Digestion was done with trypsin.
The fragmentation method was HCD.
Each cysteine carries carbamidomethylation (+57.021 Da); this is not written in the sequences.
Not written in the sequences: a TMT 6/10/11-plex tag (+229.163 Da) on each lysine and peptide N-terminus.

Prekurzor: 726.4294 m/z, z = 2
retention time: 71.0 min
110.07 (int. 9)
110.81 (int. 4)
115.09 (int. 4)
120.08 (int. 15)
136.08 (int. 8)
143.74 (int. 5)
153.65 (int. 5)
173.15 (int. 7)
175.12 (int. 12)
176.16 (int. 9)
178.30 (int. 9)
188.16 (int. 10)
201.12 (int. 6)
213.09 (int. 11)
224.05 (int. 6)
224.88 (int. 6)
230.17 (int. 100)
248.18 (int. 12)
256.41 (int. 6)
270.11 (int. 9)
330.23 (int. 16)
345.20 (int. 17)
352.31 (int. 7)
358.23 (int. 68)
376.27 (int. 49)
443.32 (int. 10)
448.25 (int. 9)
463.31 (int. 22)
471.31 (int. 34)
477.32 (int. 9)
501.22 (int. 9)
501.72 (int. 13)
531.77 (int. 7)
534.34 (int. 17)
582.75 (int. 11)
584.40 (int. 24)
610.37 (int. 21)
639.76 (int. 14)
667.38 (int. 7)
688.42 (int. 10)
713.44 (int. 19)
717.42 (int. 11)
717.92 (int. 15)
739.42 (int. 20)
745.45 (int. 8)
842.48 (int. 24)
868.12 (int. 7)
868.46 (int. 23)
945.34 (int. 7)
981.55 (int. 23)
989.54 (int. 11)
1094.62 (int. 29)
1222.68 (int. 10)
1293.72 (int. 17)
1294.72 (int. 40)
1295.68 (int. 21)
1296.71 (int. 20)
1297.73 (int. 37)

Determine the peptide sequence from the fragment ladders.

From precursor m/z 726.4294 and charge 2+, the neutral mass comes to 1450.844 Da.

The y series is read from the C-terminus and starts from water plus a proton (19.018):
y1 376.27: +357.25 = K(+229.16)
y2 463.31: +87.04 = S
y3 610.37: +147.06 = F
y4 739.42: +129.05 = E
y5 868.46: +129.04 = E
y6 981.55: +113.09 = L/I
y7 1094.62: +113.07 = L/I
From the final y ion to the whole peptide (MH+): 357.23 = Q with the terminal +229.16

Reading the b ions from the N-terminus, with a proton (1.007) as the start:
b1 358.23: +357.22 = Q with the terminal +229.16
b2 471.31: +113.08 = L/I
b3 584.40: +113.09 = L/I
b4 713.44: +129.04 = E
b5 842.48: +129.04 = E
b6 989.54: +147.06 = F
The last b ion falls 444.30 short of MH+ minus water, which corresponds to a gap that may be K(+229.16) + S (this step gives no order)

So the match is QILEEFSK, and its mass works out to 1450.844 Da. Telling L from I takes more than these masses.

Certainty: 0.99
Explained peaks: 376.27 (y1 +K), 463.31 (y2 +S), 610.37 (y3 +F), 739.42 (y4 +E), 868.46 (y5 +E), 981.55 (y6 +L), 1094.62 (y7 +I), 358.23 (b1 +Q), 471.31 (b2 +I), 584.40 (b3 +L), 713.44 (b4 +E), 842.48 (b5 +E), 989.54 (b6 +F), 330.23 (a1), 443.32 (a2), 717.42 (p-H2O++), 717.92 (p-NH3++), 120.08 (F immonium), 230.17 (cleaved tag)